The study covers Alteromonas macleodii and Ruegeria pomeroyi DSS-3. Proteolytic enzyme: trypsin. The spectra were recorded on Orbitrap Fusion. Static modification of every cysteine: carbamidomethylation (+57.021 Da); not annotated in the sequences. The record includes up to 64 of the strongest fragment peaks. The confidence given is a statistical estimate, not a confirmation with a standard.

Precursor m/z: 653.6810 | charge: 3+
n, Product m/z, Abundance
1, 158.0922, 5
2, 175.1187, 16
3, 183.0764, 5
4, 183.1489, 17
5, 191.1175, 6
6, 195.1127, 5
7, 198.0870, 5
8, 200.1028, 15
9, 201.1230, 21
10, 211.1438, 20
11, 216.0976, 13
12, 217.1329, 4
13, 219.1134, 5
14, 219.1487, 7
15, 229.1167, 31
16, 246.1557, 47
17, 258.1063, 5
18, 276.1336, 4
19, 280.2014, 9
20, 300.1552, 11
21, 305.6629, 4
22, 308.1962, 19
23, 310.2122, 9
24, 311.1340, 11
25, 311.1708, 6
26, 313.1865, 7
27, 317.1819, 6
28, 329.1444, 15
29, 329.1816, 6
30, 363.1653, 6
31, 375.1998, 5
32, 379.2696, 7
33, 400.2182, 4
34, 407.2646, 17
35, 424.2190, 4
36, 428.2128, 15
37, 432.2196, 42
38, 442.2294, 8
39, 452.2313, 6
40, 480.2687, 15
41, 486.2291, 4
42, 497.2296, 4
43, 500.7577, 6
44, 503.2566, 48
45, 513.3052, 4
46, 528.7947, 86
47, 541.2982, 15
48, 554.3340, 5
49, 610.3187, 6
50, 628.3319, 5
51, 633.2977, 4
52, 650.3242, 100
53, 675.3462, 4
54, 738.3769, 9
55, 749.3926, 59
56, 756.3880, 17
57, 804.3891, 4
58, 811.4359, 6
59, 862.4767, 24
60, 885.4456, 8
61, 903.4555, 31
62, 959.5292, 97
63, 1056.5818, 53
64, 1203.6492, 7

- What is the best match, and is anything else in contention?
  1. VEAQLSQFPPLVFAGEAR, almost certain

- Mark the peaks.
  158.0922 = y(1)-NH3+; 175.1187 = y(1)+; 183.1489 = int. PL-CO; 191.1175 = int. FA-CO; 195.1127 = int. PP; 198.0870 = int. SQ-H2O; 200.1028 = int. AQ; 201.1230 = a(2)+; 211.1438 = int. PL; 216.0976 = int. SQ; 219.1134 = int. FA; 229.1167 = b(2)+; 246.1557 = y(2)+; 258.1063 = int. AGE; 276.1336 = int. QF; 300.1552 = b(3)+; 308.1962 = int. PPL; 310.2122 = int. PLV; 311.1340 = int. EAQ-H2O; 311.1708 = int. QLS-H2O; 313.1865 = int. AQL; 329.1444 = int. EAQ; 329.1816 = int. QLS; 363.1653 = int. SQF; 375.1998 = y(3)+; 400.2182 = a(4)+; 407.2646 = int. PPLV; 428.2128 = b(4)+; 432.2196 = y(4)+; 442.2294 = int. EAQL; 480.2687 = y(9)++; 486.2291 = y(5)-NH3+; 503.2566 = y(5)+; 513.3052 = a(5)+; 528.7947 = y(10)++; 541.2982 = b(5)+; 554.3340 = int. PPLVF; 610.3187 = b(6)-H2O+; 628.3319 = b(6)+; 633.2977 = y(6)-NH3+; 650.3242 = y(6)+; 738.3769 = b(7)-H2O+; 749.3926 = y(7)+; 756.3880 = b(7)+; 862.4767 = y(8)+; 885.4456 = b(8)-H2O+; 903.4555 = b(8)+; 959.5292 = y(9)+; 1056.5818 = y(10)+; 1203.6492 = y(11)+

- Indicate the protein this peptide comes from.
  Phospho-2-dehydro-3-deoxyheptonate aldolase (SPO1942, Q5LS28, Ruegeria pomeroyi), residues 38 to 55.

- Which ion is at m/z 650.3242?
  The peak at m/z 650.3242 comes from y(6)+, that is, the last 6 residues (FAGEAR), charge 1+.

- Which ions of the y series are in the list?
  y1, y2, y3, y4, y5, y6, y7, y8, y9, y10 and y11.